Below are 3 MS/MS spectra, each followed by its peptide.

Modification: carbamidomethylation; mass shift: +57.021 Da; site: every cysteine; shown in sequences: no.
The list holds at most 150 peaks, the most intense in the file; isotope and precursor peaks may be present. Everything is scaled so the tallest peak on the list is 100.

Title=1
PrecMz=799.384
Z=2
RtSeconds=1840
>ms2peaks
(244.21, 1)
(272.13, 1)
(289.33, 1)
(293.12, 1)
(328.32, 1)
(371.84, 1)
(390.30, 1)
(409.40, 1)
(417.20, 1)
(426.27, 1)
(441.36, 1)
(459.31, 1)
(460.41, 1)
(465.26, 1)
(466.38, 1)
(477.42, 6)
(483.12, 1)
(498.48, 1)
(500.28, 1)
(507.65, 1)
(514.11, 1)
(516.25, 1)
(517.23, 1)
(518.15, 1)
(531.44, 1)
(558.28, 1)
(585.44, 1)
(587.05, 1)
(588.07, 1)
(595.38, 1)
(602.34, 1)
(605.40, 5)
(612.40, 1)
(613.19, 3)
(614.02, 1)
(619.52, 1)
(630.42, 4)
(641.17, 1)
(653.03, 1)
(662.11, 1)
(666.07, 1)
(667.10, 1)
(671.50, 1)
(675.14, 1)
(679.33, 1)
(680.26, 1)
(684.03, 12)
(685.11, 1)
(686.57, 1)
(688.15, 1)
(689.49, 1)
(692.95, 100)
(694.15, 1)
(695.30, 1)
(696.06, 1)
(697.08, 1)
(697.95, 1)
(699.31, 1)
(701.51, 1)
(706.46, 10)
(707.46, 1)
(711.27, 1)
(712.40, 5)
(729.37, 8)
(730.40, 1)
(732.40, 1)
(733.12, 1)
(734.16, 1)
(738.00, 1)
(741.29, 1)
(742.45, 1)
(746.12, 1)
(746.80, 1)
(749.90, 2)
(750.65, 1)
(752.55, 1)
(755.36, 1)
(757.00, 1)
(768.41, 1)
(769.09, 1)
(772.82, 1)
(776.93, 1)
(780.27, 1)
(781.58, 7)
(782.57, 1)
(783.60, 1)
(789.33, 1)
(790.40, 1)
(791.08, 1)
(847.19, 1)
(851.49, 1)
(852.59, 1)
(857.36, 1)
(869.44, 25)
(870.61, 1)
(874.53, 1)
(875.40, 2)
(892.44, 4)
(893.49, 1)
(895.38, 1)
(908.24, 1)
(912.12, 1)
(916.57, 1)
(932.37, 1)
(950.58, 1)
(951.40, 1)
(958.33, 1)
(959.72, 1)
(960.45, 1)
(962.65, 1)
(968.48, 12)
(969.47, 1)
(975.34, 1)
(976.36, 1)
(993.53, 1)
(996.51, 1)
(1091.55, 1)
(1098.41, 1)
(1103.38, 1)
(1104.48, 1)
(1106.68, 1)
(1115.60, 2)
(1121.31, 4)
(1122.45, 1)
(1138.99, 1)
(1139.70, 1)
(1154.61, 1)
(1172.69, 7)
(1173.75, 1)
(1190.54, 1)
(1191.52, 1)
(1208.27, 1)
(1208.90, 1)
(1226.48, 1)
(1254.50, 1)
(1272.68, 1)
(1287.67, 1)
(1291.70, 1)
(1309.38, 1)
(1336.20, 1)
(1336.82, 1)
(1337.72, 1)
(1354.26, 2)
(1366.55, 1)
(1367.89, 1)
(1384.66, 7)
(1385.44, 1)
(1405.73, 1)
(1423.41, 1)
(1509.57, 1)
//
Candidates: {"VNPDGFVYTQSTNR": "near certain"}
Matched intensity: 76%; Measured neutral mass: 1596.753 Da; Specificity: one end was not made by the enzyme; Residues whose order the peaks leave open: P3-D4, G5-F6, S11-R14
Labelled peaks: y4 (477.42); y5 (605.40); b6-NH3 (613.19); b6-NH3 isotope (614.02); b6 (630.42); y12-H2O++ (684.03); y12++ (692.95); y6 (706.46); y6 isotope (707.46); b7-NH3 (712.40); b7 (729.37); b7 isotope (730.40); y13++ (749.90); y7 (869.44); y7 isotope (870.61); b8 (892.44); b8 isotope (893.49); y8 (968.48); y8 isotope (969.47); y10 (1172.69); y10 isotope (1173.75); y12 (1384.66)

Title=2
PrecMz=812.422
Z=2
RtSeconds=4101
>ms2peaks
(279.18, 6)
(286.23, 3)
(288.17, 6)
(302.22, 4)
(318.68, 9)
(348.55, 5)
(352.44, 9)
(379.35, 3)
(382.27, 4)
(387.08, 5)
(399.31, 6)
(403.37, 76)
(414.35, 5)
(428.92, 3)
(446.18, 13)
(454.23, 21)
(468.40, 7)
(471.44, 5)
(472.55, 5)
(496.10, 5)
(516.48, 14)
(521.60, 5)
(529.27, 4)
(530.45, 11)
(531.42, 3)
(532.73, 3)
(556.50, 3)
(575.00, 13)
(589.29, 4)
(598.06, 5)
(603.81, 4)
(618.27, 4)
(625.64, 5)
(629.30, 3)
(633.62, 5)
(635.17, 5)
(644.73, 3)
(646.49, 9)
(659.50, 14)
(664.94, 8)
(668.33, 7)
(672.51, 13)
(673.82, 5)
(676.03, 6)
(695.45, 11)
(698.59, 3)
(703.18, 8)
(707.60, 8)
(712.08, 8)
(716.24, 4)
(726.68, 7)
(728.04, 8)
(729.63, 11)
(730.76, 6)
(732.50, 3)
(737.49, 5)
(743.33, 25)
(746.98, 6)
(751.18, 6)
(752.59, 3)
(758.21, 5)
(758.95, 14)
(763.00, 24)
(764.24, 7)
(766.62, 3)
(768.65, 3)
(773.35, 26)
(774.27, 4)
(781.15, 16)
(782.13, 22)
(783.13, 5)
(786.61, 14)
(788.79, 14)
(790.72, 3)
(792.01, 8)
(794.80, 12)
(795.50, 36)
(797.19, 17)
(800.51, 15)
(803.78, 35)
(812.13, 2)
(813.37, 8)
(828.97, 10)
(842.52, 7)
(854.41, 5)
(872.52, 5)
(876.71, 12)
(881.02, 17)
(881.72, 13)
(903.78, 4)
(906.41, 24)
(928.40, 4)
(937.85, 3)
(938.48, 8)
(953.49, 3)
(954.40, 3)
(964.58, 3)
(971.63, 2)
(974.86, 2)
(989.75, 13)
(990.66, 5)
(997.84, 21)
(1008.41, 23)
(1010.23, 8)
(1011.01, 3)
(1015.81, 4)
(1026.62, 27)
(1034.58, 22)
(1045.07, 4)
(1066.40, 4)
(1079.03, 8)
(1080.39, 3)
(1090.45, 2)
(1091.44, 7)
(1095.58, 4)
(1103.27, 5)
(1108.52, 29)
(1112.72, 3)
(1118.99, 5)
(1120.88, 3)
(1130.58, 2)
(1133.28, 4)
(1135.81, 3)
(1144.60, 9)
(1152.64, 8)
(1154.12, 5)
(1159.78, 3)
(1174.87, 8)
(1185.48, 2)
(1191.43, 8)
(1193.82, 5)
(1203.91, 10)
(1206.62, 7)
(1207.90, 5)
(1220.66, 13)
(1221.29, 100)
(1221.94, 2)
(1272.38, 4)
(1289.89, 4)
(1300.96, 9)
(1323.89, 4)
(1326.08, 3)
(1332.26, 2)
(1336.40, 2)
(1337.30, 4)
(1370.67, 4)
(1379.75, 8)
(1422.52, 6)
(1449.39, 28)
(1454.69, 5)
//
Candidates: {"[+27.9949]-LTNDYFVNLLDIR": "very likely"}
Matched intensity: 25%; Measured neutral mass: 1622.829 Da; Residues whose order the peaks leave open: L1-D4
Labelled peaks: y2 (288.17); y3 (403.37); b4-H2O (454.23); y5 (629.30); b5 (635.17); y6 (743.33); b6 (782.13); b6 isotope (783.13); b9-H2O (1090.45); b9-NH3 (1091.44); b9 (1108.52); y9 (1152.64); b10 (1221.29); b11 (1336.40); b12 (1449.39)

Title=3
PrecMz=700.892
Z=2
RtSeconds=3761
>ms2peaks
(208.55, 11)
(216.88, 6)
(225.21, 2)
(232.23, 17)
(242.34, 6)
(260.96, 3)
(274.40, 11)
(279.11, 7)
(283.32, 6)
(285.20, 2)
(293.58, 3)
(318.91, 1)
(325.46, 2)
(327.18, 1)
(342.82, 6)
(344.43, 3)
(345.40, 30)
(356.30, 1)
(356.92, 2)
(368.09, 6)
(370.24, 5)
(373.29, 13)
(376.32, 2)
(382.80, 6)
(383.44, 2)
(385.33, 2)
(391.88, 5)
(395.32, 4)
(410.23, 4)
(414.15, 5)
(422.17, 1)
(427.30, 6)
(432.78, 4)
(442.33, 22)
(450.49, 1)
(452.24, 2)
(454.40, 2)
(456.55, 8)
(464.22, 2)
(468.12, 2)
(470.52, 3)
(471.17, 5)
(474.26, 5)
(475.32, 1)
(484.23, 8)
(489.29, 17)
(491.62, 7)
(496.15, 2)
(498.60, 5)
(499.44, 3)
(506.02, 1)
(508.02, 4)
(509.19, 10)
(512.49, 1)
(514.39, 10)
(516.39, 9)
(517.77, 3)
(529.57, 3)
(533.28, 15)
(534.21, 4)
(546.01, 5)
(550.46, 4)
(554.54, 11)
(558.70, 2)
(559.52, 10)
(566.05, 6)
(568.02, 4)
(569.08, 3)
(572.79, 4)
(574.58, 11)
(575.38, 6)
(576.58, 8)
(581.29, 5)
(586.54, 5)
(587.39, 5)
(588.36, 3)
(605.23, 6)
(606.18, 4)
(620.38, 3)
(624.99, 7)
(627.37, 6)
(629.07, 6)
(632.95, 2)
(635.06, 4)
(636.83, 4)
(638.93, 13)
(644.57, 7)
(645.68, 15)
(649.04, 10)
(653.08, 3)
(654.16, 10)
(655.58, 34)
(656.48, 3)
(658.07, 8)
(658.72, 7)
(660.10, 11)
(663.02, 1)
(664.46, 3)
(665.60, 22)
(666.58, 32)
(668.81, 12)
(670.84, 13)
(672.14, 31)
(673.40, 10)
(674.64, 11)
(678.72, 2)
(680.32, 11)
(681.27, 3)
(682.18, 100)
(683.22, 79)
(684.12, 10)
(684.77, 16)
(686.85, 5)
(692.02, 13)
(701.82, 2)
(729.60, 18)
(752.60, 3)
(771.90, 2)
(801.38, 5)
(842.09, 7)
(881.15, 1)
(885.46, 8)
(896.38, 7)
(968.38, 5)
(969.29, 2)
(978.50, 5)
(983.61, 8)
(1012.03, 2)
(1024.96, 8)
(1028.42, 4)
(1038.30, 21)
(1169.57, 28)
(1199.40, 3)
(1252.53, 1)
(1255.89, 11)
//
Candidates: {"[+27.9949]-GSSLEGIGLTILGR": "very likely"}
Matched intensity: 19%; Measured neutral mass: 1399.769 Da; Residues whose order the peaks leave open: G1-L4, E5-I7, G8-L9, T10-I11, G13-R14
Labelled peaks: y2 or a3 (232.23); y3 (345.40); b4 (373.29); a5 (474.26); b5-H2O (484.23); y5 (559.52); y6-NH3 (655.58); y6-NH3 isotope (656.48); b7 or y6 (672.14); p-H2O++ (692.02); y7 (729.60); b12 (1169.57)

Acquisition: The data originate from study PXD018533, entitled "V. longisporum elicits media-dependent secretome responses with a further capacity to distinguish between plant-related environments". Source species: Verticillium longisporum. Experimental condition: strain: Vl43; material: culture supernatant (exoproteome); medium: simulated xylem medium; time: 4 days in test medium after 4 days pre-culture. Proteolysis was carried out with trypsin. Data were collected with CID fragmentation on LTQ Orbitrap Velos. Low-resolution MS/MS; allow 0.5 m/z on fragment masses.